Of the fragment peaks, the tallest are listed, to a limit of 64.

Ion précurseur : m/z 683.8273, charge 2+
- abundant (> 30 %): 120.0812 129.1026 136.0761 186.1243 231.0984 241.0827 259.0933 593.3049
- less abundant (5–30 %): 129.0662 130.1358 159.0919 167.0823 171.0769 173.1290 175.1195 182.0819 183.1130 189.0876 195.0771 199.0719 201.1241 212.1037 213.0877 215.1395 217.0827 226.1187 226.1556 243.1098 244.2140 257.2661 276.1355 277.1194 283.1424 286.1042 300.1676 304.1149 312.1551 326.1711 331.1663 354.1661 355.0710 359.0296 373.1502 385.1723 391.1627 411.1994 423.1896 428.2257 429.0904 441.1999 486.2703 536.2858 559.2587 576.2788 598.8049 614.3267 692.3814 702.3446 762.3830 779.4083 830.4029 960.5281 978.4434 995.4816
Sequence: EEISESVGKNQF
Reliability: confident
PTMs: none
Elemental formula: C58H91N15O23
Monoisotopic mass: 1365.6412 Da
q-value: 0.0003
Assigned peaks: Imm-F at 120.0812, a2 at 231.0984, b2-H2O at 241.0827, b2 at 259.0933, y2-H2O at 276.1355, y2-NH3 at 277.1194, int SES-H2O at 286.1042, int GKN at 300.1676, int SES at 304.1149, b3-H2O at 354.1661, y3-NH3 at 391.1627, int GKNQ at 428.2257, b4-H2O at 441.1999, y4 at 536.2858, y5-NH3 at 576.2788, y5 at 593.3049, y6 at 692.3814, y7-NH3 at 762.3830, y7 at 779.4083, y9 at 995.4816

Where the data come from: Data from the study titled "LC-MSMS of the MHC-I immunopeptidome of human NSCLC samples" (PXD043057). Source organism: Homo sapiens. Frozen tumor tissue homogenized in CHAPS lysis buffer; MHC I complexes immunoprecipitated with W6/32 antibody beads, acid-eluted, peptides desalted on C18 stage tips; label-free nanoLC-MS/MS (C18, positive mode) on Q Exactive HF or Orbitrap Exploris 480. Conditions of this sample: material: lung tumor tissue; clinical group: non-small cell lung carcinoma; extract: MHC class I immunoprecipitation (W6/32), eluted peptides. Digestion: none; peptides measured without protease treatment.